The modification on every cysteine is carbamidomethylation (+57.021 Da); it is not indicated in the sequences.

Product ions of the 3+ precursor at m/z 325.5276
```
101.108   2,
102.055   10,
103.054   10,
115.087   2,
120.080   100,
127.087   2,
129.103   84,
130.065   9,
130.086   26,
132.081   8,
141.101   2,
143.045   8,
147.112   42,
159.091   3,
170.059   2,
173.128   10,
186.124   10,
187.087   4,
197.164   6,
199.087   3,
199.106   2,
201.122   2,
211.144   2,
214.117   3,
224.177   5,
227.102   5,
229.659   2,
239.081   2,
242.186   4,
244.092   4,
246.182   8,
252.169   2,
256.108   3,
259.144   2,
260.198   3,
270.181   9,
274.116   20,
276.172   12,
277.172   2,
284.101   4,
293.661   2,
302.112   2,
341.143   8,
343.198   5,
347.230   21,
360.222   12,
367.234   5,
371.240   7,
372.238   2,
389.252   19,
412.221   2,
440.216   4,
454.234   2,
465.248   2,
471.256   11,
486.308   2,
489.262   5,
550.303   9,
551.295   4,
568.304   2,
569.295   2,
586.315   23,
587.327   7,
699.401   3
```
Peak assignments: y(1)+ (147.112), y(2)+ (246.182), y(3)+ (360.222), y(4)+ (489.262), y(5)+ (586.315), y(5)++ (293.661), y(6)+ (699.401), b(2)+ (276.172), b(3)+ (389.252), b(4)+ (486.308), y(1)-H2O+ (129.103), y(1)-NH3+ (130.086), y(3)-NH3+ (343.198), y(4)-H2O+ (471.256), y(5)-H2O+ (568.304), y(5)-NH3+ (569.295), b(2)-NH3+ (259.144), b(3)-H2O+ (371.240), b(3)-H2O++ (186.124), internal PE-CO (199.106), internal LP (211.144), internal NV (214.117), internal PE (227.102), internal KL (242.186), internal EN (244.092), internal PEN (341.143), Imm-K (101.108), Imm-E (102.055), Imm-F (120.080)
Top hit: FKLPENVK, very strong
Elemental formula: C46H75N11O12
Calculated mass: 973.5597 Da
Precursor mass error: +1.3 ppm
Share of listed intensity explained: 69%
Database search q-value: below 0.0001
Precursor neutral mass: 973.561 Da
Residues the ladder does not order: F1-K2

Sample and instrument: Species sampled: Arabidopsis thaliana. Recorded for this sample: strain: Col-0; material: seedling nuclei; time: 15-day-old seedlings; medium: MS medium with 1% sucrose; extract: nuclear protein extract. The enzyme used for digestion was trypsin. The instrument was Q Exactive Plus.